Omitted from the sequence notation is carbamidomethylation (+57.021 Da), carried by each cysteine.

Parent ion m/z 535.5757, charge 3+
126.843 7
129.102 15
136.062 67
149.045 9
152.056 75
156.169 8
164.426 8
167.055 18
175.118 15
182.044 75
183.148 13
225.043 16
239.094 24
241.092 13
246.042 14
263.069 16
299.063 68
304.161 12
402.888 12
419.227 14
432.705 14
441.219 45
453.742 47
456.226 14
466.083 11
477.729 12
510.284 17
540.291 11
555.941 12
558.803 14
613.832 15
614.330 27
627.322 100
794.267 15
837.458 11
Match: DM(+15.99)QPLS(+79.97)PISVHER
Conf.: very high
Lower-ranked matches: none close
Modifications: oxidation on M2 and phosphorylation on S6 | Chemical formula: C64H106N19O25PS | Precursor error: -0.8 ppm | Protein: Retinoblastoma-like protein 1 (RBL1, P28749) | Order taken from the database: D1-M2, Q3-S6, P7-I8
Peaks accounted for:
m/z 175.118: y1
m/z 263.069: b2
m/z 304.161: y2
m/z 419.227: y7++
m/z 441.219: y3
m/z 453.742: y8-H3PO4++
m/z 510.284: y9-H3PO4++
m/z 540.291: y4
m/z 558.803: y10-H3PO4++
m/z 627.322: y5
m/z 837.458: y7

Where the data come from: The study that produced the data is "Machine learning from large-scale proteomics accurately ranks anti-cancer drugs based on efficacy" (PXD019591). Material from Homo sapiens was analysed. The sample: material: cancer cell line. The proteins underwent trypsin digestion. Measured on Q Exactive Plus.